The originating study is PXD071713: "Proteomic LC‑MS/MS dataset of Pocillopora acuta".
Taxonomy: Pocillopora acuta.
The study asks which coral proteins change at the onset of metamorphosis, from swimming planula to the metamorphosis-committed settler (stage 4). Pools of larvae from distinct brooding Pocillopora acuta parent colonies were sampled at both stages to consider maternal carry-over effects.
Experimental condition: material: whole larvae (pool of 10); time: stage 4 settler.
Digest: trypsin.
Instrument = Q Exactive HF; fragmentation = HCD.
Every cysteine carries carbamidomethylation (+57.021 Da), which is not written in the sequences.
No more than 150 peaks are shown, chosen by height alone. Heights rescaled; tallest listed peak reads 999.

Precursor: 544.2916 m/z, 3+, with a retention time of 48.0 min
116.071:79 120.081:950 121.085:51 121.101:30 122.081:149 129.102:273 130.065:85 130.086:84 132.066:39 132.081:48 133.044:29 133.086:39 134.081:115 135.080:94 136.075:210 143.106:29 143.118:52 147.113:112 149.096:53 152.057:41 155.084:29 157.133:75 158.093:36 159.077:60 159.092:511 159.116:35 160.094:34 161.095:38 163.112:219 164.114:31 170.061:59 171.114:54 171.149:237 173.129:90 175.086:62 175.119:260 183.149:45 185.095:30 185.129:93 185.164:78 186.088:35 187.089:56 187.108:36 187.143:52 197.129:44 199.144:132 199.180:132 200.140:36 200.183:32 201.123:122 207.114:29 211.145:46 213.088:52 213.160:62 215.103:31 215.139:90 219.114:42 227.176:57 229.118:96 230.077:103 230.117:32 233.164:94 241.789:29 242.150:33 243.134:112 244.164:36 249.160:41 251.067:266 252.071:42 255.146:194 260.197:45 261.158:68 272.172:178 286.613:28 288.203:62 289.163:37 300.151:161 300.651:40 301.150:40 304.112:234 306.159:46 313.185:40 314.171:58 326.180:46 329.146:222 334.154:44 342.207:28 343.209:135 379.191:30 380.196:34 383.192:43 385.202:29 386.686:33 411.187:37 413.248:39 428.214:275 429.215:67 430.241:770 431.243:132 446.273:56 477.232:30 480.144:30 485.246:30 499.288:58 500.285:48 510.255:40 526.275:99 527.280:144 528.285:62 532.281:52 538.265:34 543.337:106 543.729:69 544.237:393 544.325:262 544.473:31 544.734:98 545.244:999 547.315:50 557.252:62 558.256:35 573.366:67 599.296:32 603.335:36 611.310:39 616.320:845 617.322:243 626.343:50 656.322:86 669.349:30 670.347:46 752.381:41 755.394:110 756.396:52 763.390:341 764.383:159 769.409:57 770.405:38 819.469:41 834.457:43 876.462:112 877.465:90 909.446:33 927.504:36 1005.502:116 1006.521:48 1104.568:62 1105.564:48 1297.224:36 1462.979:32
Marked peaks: immonium F = 120.081, immonium F 13C = 121.085, y1-17 = 158.093, int. SA = 159.077, immonium W = 159.092, immonium W 13C = 160.094, a2 = 171.149, y1 = 175.119, int. DV-28 = 187.108, b2 = 199.144, int. VE-28 = 201.123, y4-17^2 = 207.114, int. DV = 215.103, int. EL-28 = 215.139, int. VE = 229.118, int. ND = 230.077, int. LF-28 = 233.164, int. EL = 243.134, y2-17 = 255.146, int. LF = 261.158, y2 = 272.172, y5-17^2 = 300.151, y5-17^2 13C = 300.651, int. FW-28 = 306.159, b3 = 313.185, int. DVV = 314.171, y3-17 = 326.180, int. VND = 329.146, int. FW = 334.154, y3 = 343.209, b4-17 = 411.187, b4 = 428.214, b4 13C = 429.215, y4 = 430.241, y4 13C = 431.243, a5 = 499.288, b5-17 = 510.255, b5 = 527.280, b5 13C = 528.285, y5-17 = 599.296, y5 = 616.320, y5 13C = 617.322, b6 = 626.343, b7 = 755.394, b7 13C = 756.396, y6 = 763.390, y7 = 876.462, y7 13C = 877.465, y8 = 1005.502, y9 = 1104.568, y9 13C = 1105.564
Shortlist:
#1 VVNDVVELFWSAPR, 0.99
PTMs: none
Calculated monoisotopic mass: 1629.8515 Da
Precursor mass error: +0.9 ppm
Matched intensity: 51%
Precursor neutral mass: 1629.853 Da
Stretches of unproven order: none